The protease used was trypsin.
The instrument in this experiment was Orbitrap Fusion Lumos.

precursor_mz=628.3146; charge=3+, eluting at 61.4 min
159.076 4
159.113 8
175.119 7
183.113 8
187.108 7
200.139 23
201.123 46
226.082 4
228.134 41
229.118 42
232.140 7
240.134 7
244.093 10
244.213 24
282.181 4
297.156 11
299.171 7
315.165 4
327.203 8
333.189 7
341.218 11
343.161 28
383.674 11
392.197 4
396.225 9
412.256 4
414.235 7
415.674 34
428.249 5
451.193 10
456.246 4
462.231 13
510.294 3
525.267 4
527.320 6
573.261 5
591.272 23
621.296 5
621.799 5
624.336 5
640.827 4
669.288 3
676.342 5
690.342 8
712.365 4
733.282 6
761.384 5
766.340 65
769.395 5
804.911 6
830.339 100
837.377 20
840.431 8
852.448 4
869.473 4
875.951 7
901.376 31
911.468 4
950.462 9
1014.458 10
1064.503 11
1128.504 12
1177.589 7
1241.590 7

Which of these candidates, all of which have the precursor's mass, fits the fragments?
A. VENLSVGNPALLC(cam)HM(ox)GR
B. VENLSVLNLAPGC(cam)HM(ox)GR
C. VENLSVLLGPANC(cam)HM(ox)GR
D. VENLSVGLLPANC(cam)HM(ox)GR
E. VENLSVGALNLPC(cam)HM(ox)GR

It's B: VENLSVLNLAPGC(cam)HM(ox)GR.

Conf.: very strong, 99%
Explained peaks: 830.34 = y7; 766.34 = y7-CH4SO; 201.12 = a2; 229.12 = b2; 228.13 = internal NL; 415.67 = y7++; 901.38 = y8; 343.16 = b3; 200.14 = internal NL-CO; 837.38 = y8-CH4SO; 1128.50 = y10; 383.67 = y7-CH4SO++; 341.22 = internal LNL; 1064.50 = y10-CH4SO; 451.19 = y8++; 244.09 = internal EN; 1014.46 = y9; 396.23 = internal NLAP; 950.46 = y9-CH4SO; 159.11 = internal SV-CO; 327.20 = internal VLN; 175.12 = y1; 187.11 = internal SV; 1241.59 = y11; 414.24 = internal NLSV; 232.14 = y2; 299.17 = internal NLA; 1177.59 = y11-CH4SO; 733.28 = y6; 624.34 = b6-H2O; 621.80 = y11++ M+1; 621.30 = y11++; 428.25 = a4; 456.25 = b4; 315.17 = a3; 525.27 = b5-H2O; 282.18 = internal LAP; 412.26 = internal LNLA; 226.08 = internal EN-H2O; 869.47 = b8; 852.45 = b8-NH3; 669.29 = y6-CH4SO